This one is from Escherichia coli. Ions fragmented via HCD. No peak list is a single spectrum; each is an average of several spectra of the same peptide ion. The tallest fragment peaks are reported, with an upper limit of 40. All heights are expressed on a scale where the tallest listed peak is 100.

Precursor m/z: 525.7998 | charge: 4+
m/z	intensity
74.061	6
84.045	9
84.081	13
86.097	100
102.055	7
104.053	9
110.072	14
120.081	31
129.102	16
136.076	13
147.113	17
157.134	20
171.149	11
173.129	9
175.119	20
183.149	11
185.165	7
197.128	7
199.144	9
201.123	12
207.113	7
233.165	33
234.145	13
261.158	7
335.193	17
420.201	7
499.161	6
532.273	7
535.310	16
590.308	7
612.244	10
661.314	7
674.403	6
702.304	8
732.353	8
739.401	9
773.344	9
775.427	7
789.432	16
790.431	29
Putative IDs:
#1 ALAYMGLKPGIPLTEVAIDK	low, 60%
Explained peaks: 74.061 = y(1)++, 84.045 = Imm-E-H2O, 84.081 = Imm-K-NH3, 86.097 = Imm-L/I, 102.055 = Imm-E, 104.053 = Imm-M, 129.102 = y(1)-H2O, 136.076 = Imm-Y, 147.113 = y(1), 157.134 = a(2), 532.273 = b(5)-H2O, 775.427 = y(7)